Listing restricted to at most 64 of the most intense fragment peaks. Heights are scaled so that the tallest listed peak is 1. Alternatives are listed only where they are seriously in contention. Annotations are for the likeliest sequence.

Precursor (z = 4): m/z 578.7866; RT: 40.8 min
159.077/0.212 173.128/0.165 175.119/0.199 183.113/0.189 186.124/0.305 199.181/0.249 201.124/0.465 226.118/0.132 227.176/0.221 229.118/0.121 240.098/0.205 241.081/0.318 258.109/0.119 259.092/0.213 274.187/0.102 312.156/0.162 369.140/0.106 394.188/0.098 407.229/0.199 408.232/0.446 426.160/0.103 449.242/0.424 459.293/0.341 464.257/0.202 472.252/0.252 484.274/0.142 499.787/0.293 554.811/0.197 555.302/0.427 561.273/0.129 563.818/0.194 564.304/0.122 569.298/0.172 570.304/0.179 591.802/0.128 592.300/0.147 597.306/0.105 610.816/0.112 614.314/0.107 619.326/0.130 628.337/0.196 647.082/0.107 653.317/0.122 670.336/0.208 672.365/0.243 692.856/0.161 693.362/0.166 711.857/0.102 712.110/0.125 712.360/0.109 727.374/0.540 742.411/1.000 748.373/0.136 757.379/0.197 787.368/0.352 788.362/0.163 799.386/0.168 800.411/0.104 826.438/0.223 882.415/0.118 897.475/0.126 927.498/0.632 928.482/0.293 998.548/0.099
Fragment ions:
- 199.181: a2
- 227.176: b2
- 459.293: y4
- 484.274: b4
- 499.787: y10^2
- 554.811: y11-H2O^2
- 555.302: y11-NH3^2
- 563.818: y11^2
- 619.326: y12-H2O^2
- 628.337: y12^2
- 653.317: b5-NH3
- 670.336: b5
- 692.856: y13^2
- 693.362: y13^2 13C
- 742.411: y7
- 748.373: y14-H2O^2
- 757.379: y14^2
- 799.386: b6
Peptide call: ILEQE(cam)EEEEQAGKPGEPSKK 0.60; else ILE(cam)QEEEEEQAGKPGEPSKK 0.15; else ILEQEE(cam)EEEQAGKPGEPSKK 0.10
The doubt is over which residue is modified.
Taxon: Homo sapiens; Measured neutral mass: 2311.117 Da

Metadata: Source organism: Homo sapiens. The sample: material: cells; extract: anti-Flag immunoprecipitation. Proteins were cut into peptides with trypsin. Spectra were acquired by HCD fragmentation; the instrument was Q Exactive HF.